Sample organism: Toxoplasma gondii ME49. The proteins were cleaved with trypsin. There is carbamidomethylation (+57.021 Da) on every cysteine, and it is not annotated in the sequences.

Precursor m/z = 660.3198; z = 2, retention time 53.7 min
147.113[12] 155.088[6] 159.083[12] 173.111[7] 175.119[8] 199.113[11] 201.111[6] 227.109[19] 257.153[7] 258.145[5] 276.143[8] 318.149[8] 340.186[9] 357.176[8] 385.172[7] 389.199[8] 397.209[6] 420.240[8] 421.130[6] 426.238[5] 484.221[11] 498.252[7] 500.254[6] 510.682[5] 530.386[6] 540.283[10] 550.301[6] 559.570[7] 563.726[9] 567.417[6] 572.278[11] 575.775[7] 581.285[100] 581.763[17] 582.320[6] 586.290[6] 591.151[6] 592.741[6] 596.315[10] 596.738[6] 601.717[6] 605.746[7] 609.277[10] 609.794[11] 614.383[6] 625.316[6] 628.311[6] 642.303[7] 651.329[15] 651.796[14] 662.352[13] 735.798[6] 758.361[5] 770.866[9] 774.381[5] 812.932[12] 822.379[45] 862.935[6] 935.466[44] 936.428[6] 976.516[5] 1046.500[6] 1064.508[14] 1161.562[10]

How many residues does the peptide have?
Length: 11 residues.

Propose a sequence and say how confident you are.
TGPELCSWLEK
Conf.: 0.99

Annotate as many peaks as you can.
147.11  y1+
258.15  y2-H2O+
340.19  internal PEL
357.18  a4+
385.17  b4+
397.21  internal GPEL
498.25  b5+
572.28  y9-H2O++
581.29  y9++
609.79  y10++
662.35  y5+
822.38  y6+
935.47  y7+
1046.50  y8-H2O+
1064.51  y8+
1161.56  y9+

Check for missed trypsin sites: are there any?
It has none.

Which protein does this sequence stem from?
Dense granule protein GRA12 (TGME49_275860, S8GJ92), residues 94 to 104.